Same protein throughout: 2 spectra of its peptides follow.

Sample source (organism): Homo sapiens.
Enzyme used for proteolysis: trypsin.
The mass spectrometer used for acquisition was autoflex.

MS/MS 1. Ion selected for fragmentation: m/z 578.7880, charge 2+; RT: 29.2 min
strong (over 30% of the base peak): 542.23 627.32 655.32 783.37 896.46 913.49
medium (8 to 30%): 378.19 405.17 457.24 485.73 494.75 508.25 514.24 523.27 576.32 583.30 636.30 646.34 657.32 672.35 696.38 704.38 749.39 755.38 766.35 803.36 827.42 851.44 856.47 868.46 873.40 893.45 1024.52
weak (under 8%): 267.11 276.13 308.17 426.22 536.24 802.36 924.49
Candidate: FQEHLQLQN, high, 99%
Explained peaks: 276.13 = b2, 405.17 = b3, 508.25 = int QEHL, 514.24 = a4, 542.23 = b4, 627.32 = a5, 655.32 = b5, 755.38 = a6, 766.35 = b6-NH3, 783.37 = b6, 868.46 = a7, 896.46 = b7, 1024.52 = b8

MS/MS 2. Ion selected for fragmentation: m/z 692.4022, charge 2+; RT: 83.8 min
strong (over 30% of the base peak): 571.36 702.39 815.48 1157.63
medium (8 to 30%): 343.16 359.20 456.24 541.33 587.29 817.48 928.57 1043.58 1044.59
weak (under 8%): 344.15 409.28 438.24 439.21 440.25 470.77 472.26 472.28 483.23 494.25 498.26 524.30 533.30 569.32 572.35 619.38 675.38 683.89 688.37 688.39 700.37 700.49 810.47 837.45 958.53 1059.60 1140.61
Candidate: LLNDLLMVLSPR, high, 99%
Explained peaks: 343.16 = int LND, 359.20 = y3, 438.24 = b4-H2O, 439.21 = b4-NH3, 456.24 = b4, 472.28 = y4, 541.33 = a5, 569.32 = b5, 571.36 = y5, 683.89 = p-NH3++, 702.39 = y6, 815.48 = y7, 928.57 = y8, 1043.58 = y9, 1044.59 = y9 isotope, 1140.61 = y10-NH3, 1157.63 = y10

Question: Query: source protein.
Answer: Clathrin heavy chain 1 (CLTC, Q00610).